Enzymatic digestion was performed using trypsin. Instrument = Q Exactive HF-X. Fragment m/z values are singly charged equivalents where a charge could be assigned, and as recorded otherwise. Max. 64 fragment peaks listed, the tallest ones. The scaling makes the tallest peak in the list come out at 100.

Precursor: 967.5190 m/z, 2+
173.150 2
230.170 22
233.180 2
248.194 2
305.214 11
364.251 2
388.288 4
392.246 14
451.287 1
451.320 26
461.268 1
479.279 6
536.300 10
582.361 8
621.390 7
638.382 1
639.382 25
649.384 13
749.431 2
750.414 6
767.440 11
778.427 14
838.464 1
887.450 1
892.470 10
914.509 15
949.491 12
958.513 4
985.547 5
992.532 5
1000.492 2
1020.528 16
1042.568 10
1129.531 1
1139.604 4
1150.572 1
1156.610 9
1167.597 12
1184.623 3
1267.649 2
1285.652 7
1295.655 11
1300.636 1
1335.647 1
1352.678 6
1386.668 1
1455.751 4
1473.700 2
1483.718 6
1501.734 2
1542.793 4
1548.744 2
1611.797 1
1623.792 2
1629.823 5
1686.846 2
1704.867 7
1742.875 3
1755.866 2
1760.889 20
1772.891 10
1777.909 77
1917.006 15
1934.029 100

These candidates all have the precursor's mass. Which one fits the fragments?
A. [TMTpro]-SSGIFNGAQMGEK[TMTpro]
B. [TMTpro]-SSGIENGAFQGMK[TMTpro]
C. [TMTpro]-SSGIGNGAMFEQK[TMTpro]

Option: B; peptide: [TMTpro]-SSGIENGAFQGMK[TMTpro].

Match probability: 99%
Ions assigned:
305.214  cleaved tag
364.251  a1
392.246  b1
451.287  a2
451.320  y1
461.268  b2-H2O
479.279  b2
536.300  b3
582.361  y2
621.390  a4
639.382  y3
649.384  b4
749.431  y4-H2O
750.414  y4-NH3
767.440  y4
778.427  b5
892.470  b6
914.509  y5
949.491  b7
958.513  precursor-H2O++
985.547  y6
992.532  a8
1020.528  b8
1042.568  y7
1139.604  a9
1150.572  b9-NH3
1156.610  y8
1167.597  b9
1267.649  y9-H2O
1285.652  y9
1295.655  b10
1335.647  b11-NH3
1352.678  b11
1455.751  y11
1483.718  b12
1542.793  y12
1934.029  precursor